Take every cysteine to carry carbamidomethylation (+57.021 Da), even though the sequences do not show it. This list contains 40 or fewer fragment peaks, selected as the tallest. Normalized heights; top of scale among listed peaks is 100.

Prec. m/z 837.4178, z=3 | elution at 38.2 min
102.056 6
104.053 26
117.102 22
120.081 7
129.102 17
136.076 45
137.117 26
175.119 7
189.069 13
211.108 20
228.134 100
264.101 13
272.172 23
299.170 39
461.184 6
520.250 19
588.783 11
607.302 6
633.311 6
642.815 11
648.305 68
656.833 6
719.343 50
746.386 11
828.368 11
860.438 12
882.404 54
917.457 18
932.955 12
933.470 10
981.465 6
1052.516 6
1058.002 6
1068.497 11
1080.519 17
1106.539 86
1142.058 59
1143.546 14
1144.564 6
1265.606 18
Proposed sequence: VQAPSYGARPVSSAASVYAGAGGSGSR - high
Precursor error: +0.2 ppm; Matched intensity: 64%; Bonds covered: 11 of 26; Source protein: Keratin, type I cytoskeletal 18 (KRT18, P05783); Protein positions: 19-45; Protein's organism: Homo sapiens; Neutral mass: 2509.232 Da; Order taken from the database: V1-Q2, S5-Y6, G7-A15, G20-A21, G22-S26
Annotated peaks:
- immonium Y, 136.076
- y1, 175.119
- b2-NH3, 211.108
- b2, 228.134
- b3, 299.170
- y6, 520.250
- y8, 648.305
- y9, 719.343
- y10, 882.404
- y21++, 932.955
- y11, 981.465
- y23++, 1058.002
- y12, 1068.497
- y24++, 1106.539
- y25++, 1142.058

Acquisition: In terms of species, the sample is from Homo sapiens. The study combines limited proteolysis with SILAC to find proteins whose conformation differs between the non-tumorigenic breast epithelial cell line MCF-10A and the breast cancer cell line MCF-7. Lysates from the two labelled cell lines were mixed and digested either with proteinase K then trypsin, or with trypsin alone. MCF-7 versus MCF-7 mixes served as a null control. The sample: strain: MCF-7; material: cell lysate; method: SILAC, Q Exactive; silac pair: MCF-7 vs MCF-7 control. Fragmentation: HCD.